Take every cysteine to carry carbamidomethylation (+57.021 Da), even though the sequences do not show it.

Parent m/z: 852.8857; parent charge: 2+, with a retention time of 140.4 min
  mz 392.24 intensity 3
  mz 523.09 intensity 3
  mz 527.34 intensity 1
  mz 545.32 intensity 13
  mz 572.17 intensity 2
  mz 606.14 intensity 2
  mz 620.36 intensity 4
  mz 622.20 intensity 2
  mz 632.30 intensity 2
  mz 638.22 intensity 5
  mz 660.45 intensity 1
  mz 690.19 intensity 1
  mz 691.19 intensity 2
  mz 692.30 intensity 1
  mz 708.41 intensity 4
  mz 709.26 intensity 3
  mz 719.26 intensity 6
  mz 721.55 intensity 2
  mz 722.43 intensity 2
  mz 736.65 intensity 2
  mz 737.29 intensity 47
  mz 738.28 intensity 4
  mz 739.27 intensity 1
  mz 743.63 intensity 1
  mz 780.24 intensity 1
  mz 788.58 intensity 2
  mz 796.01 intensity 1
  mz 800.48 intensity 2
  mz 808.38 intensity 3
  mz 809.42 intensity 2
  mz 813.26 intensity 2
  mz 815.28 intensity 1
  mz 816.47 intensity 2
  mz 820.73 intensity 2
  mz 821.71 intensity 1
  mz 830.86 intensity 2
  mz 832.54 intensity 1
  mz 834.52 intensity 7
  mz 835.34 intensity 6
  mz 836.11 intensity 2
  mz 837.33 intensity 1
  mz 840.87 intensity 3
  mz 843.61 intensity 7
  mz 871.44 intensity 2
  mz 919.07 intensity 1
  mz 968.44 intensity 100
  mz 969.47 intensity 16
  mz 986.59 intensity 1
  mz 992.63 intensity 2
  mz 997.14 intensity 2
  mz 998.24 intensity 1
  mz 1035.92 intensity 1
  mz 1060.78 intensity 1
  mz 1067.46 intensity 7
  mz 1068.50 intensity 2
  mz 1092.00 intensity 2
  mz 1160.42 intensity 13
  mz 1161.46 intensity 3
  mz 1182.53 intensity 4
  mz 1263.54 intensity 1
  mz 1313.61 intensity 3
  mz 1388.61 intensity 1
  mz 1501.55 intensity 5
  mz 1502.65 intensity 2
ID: DFEMDVPYYPMIGK - very high
Mods: none; Precursor mass error: -0.4 ppm; Share of listed intensity explained: 75%; Bonds covered: 8 of 13; Precursor neutral mass: 1703.757 Da
Ion assignments:
- 392.24: b3
- 523.09: b4
- 545.32: y5
- 638.22: b5
- 708.41: y6
- 719.26: b6-H2O
- 737.29: b6
- 738.28: b6 M+1
- 834.52: b7
- 968.44: y8
- 969.47: y8 M+1
- 1067.46: y9
- 1068.50: y9 M+1
- 1160.42: b9
- 1161.46: b9 M+1
- 1182.53: y10
- 1313.61: y11
- 1501.55: b12
- 1502.65: b12 M+1

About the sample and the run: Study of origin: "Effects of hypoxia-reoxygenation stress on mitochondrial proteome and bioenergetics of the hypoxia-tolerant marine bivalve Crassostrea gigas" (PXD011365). The specimen is from Magallana gigas. Sample conditions: material: gill mitochondria; extract: phosphoprotein-enriched mitochondrial proteins. Digested with trypsin. Method used for fragmentation: CID. Fragment tolerance: 0.5 m/z.